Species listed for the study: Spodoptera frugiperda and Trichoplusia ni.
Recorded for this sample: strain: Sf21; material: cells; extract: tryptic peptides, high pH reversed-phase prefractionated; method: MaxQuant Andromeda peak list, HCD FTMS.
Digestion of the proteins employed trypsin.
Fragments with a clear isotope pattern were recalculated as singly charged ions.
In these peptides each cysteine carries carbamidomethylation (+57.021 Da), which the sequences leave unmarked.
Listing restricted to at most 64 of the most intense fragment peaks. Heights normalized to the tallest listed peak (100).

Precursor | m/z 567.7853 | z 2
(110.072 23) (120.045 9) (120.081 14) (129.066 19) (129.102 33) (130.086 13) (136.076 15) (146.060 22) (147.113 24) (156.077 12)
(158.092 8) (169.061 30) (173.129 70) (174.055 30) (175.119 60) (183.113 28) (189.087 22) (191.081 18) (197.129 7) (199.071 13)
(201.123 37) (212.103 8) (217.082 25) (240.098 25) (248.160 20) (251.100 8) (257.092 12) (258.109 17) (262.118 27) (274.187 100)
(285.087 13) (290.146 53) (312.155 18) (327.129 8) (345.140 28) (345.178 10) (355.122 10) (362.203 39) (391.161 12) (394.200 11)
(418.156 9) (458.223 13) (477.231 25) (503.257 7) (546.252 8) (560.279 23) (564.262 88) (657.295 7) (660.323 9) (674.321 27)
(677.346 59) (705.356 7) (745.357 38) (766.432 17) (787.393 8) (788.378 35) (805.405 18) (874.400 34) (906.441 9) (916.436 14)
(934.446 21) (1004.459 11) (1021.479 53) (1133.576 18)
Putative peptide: ISEQLSDNTK
Match confidence: near certain
Chemical formula: C46H79N13O20
Theoretical neutral mass: 1133.5564 Da
Explained intensity: 54%
Cleavages seen: 9 of 9
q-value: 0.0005
Annotated peaks:
| m/z | ion |
|---|---|
| 129.102 | y1-H2O |
| 130.086 | y1-NH3 |
| 147.113 | y1 |
| 173.129 | a2 |
| 183.113 | b2-H2O |
| 189.087 | int. SE-CO |
| 199.071 | int. SE-H2O |
| 201.123 | b2 |
| 217.082 | int. SE |
| 240.098 | int. EQ-H2O |
| 248.160 | y2 |
| 258.109 | int. EQ |
| 312.155 | b3-H2O |
| 327.129 | int. SEQ-H2O |
| 345.140 | int. SEQ |
| 345.178 | y3-NH3 |
| 362.203 | y3 |
| 394.200 | y7-H2O++ |
| 418.156 | int. SDNT |
| 458.223 | b4 |
| 477.231 | y4 |
| 546.252 | y5-H2O |
| 564.262 | y5 |
| 660.323 | y6-NH3 |
| 677.346 | y6 |
| 787.393 | y7-H2O |
| 788.378 | y7-NH3 |
| 805.405 | y7 |
| 916.436 | y8-H2O |
| 934.446 | y8 |
| 1004.459 | y9-NH3 |
| 1021.479 | y9 |